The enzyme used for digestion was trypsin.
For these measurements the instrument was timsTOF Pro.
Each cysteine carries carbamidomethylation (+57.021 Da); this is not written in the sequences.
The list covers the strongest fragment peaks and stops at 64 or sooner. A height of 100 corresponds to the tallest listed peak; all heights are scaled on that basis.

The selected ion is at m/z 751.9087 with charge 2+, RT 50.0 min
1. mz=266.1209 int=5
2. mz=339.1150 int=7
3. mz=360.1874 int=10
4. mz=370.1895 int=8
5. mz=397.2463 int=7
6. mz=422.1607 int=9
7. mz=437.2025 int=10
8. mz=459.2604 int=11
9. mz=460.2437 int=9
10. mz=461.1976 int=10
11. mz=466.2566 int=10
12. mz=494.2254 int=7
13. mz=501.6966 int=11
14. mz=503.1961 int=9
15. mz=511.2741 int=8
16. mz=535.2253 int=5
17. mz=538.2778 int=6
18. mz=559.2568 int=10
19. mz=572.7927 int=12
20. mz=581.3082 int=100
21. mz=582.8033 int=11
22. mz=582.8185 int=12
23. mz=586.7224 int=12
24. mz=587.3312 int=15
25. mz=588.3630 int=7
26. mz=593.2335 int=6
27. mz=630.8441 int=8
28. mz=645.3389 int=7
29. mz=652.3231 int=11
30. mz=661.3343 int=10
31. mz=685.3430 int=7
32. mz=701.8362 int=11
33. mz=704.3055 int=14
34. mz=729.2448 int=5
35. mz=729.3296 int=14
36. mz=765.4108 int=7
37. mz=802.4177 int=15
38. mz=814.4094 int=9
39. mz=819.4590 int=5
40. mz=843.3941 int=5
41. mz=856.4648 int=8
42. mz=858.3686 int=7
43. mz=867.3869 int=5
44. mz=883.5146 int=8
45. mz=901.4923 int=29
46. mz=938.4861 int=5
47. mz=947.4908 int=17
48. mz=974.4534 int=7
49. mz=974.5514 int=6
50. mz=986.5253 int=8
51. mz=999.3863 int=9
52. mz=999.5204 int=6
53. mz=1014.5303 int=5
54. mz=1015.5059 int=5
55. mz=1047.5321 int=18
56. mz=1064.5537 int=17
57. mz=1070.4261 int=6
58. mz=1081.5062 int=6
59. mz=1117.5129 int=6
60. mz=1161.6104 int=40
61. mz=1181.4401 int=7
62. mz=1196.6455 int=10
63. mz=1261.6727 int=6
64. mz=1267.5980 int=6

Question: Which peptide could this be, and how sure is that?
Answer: {"LEVPYVERPICK": "99%"}

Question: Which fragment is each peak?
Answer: 581.3082 [y9++]; 1161.6104 [y9]; 901.4923 [y7]; 1047.5321 [y8-NH3]; 1064.5537 [y8]; 802.4177 [y6]; 572.7927 [y9-NH3++]; 459.2604 [int. VPYV]; 1196.6455 [b10]; 630.8441 [y10++]; 986.5253 [b8]; 645.3389 [int. PYVER]

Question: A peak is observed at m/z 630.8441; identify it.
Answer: The peak at m/z 630.8441 comes from y10++, that is, the last 10 residues (VPYVERPICK), charge 2+.